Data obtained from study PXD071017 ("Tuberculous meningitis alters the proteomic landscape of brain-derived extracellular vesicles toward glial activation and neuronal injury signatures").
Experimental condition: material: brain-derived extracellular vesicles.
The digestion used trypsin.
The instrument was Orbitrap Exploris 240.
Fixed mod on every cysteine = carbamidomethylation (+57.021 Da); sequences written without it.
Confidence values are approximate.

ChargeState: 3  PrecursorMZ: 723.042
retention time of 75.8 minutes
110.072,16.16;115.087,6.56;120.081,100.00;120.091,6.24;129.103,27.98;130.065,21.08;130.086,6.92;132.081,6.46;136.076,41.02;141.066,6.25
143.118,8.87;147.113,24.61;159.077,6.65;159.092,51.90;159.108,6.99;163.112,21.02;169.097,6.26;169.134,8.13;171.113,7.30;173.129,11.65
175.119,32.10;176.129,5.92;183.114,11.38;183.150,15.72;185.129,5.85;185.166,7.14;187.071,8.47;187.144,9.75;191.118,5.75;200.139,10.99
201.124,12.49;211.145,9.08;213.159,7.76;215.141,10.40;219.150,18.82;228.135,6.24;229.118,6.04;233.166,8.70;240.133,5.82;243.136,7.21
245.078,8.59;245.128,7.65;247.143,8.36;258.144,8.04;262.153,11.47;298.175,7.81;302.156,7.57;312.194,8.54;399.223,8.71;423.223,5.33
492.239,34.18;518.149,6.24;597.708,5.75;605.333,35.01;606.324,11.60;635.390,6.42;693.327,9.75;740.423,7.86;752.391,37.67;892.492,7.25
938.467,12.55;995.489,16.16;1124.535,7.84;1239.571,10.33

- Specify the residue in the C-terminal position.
  Arginine, R.

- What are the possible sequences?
  1. FVSPLTLVADEGWFITESR (0.99)

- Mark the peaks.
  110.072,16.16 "?";115.087,6.56 "?";120.081,100.00 "imm F";120.091,6.24 "?";129.103,27.98 "?";130.065,21.08 "?";130.086,6.92 "?";132.081,6.46 "?";136.076,41.02 "?";141.066,6.25 "?"
143.118,8.87 "internal VA-CO";147.113,24.61 "?";159.077,6.65 "internal AD-CO";159.092,51.90 "imm W";159.108,6.99 "?";163.112,21.02 "?";169.097,6.26 "?";169.134,8.13 "?";171.113,7.30 "internal VA";173.129,11.65 "?"
175.119,32.10 "y1";176.129,5.92 "?";183.114,11.38 "?";183.150,15.72 "internal PL-CO";185.129,5.85 "?";185.166,7.14 "internal LV-CO";187.071,8.47 "internal AD";187.144,9.75 "internal LT-CO";191.118,5.75 "?";200.139,10.99 "?"
201.124,12.49 "?";211.145,9.08 "internal PL";213.159,7.76 "internal LV";215.141,10.40 "internal LT";219.150,18.82 "a2";228.135,6.24 "?";229.118,6.04 "?";233.166,8.70 "?";240.133,5.82 "?";243.136,7.21 "?"
245.078,8.59 "internal DE";245.128,7.65 "y2-NH3";247.143,8.36 "b2";258.144,8.04 "?";262.153,11.47 "y2";298.175,7.81 "internal SPL";302.156,7.57 "?";312.194,8.54 "internal PLT";399.223,8.71 "internal SPLT";423.223,5.33 "?"
492.239,34.18 "y4";518.149,6.24 "?";597.708,5.75 "?";605.333,35.01 "y5";606.324,11.60 "?";635.390,6.42 "?";693.327,9.75 "?";740.423,7.86 "b7-H2O";752.391,37.67 "y6";892.492,7.25 "?"
938.467,12.55 "y7";995.489,16.16 "y8";1124.535,7.84 "y9";1239.571,10.33 "y10"

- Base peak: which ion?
  m/z: 120.081 | Ion: imm F | Description: the immonium ion of phenylalanine

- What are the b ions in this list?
  b2.

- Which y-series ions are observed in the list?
  y1, y2, y4, y5, y6, y7, y8, y9 and y10.

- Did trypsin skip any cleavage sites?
  No missed cleavages.